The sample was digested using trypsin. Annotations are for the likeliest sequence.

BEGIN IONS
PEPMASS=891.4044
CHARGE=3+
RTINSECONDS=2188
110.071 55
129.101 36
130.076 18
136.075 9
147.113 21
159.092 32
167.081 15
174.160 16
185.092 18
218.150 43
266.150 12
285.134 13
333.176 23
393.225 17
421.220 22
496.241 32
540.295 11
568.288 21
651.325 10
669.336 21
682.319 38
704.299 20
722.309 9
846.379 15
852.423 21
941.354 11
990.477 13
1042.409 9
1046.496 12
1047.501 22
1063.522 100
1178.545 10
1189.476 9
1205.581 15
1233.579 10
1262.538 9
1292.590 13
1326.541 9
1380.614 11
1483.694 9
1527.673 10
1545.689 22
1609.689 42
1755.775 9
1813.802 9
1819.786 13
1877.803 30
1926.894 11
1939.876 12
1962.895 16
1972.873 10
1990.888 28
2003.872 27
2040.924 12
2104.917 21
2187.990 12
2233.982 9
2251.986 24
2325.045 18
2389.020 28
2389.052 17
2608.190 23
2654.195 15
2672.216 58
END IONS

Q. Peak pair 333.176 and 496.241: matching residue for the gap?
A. They sit 163.065 apart, and that matches tyrosine (Y) (residue mass 163.063).

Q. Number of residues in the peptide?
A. 23 residues in total.

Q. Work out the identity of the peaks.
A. 147.113: y1 +K, 218.150: y2 +A, 333.176: y3 +D, 496.241: y4 +Y, 682.319: y5 +W, 852.423: y7 +GL, 1063.522: y9 +PN, 1178.545: y10 +D, 1292.590: y11 +N, 1819.786: y15, 2003.872: y17 +PS, 2104.917: y18 +T, 2251.986: y19 +F, 2389.052: y20 +H, 185.092: b2 +PS, 421.220: b4 +VH, 568.288: b5 +F, 669.336: b6 +T, 990.477: b9 +PSH, 1047.501: b10 +G, 1233.579: b11 +W, 1380.614: b12 +M(ox), 1609.689: b14 +ND, 1877.803: b17 +PNG, 1990.888: b18 +L, 129.101: y1-18, 1046.496: y9-17, 1939.876: y17-64, 2040.924: y18-64, 2187.990: y19-64, 2233.982: y19-18, 2325.045: y20-64, 167.081: b2-18, 266.150: b3-18, 651.325: b6-18, 1545.689: b14-64, 1813.802: b17-64, 1926.894: b18-64, 1972.873: b18-18, 393.225: a4, 540.295: a5, 1205.581: a11, 1962.895: a18, 2672.216: p, 285.134: internal HF, 110.071: H immonium, 136.075: Y immonium, 159.092: W immonium

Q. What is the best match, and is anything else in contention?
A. PSVHFTPSHGWM(ox)NDPNGLWYDAK (prob. 98%)

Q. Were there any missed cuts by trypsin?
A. No site was missed.

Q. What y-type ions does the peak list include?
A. y1, y2, y3, y4, y5, y7, y9, y10, y11, y15, y17, y18, y19 and y20.

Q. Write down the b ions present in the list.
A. b2, b4, b5, b6, b9, b10, b11, b12, b14, b17 and b18.